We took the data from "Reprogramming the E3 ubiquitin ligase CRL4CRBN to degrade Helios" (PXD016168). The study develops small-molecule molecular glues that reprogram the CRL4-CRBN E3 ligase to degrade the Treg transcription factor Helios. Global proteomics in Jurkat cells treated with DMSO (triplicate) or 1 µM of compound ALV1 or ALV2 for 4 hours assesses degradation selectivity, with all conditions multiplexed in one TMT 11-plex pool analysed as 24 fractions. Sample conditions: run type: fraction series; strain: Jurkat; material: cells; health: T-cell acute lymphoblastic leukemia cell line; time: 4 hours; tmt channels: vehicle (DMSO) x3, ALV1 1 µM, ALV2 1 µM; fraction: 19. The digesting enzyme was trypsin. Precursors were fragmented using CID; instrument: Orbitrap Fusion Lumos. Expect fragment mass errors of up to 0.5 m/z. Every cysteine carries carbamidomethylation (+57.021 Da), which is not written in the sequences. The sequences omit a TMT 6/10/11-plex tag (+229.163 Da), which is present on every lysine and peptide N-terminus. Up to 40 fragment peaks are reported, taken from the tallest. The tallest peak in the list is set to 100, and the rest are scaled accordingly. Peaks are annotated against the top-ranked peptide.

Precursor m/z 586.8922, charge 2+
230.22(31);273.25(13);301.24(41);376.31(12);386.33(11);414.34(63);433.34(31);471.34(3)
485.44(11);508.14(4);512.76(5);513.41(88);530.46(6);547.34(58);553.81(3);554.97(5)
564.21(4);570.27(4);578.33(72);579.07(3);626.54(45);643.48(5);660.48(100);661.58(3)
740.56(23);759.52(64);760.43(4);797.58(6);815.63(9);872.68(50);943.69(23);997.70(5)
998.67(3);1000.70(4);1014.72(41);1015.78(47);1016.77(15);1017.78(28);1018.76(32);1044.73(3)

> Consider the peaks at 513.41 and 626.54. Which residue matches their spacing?
The spacing of 113.13 matches leucine or isoleucine (L/I), whose residue mass is 113.08.

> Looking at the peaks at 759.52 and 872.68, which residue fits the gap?
A gap of 113.16 fits leucine or isoleucine (L/I), residue mass 113.08.

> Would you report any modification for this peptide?
No, nothing to report.

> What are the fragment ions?
mz,ion
376.31,y1+ +K
433.34,y2+ +G
547.34,y3+ +N
660.48,y4+ +L
759.52,y5+ +V
872.68,y6+ +L
301.24,b1+ +A
414.34,b2+ +L
513.41,b3+ +V
626.54,b4+ +L
740.56,b5+ +N
797.58,b6+ +G
530.46,y3-NH3+
643.48,y4-NH3+
273.25,a1+
386.33,a2+
485.44,a3+
578.33,precursor-H2O++
661.58,y4+ M+1
760.43,y5+ M+1

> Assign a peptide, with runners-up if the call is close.
#1 ALVLNGK, 99%

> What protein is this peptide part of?
WD repeat-containing protein 75 (WDR75, Q8IWA0), residues 348 to 354.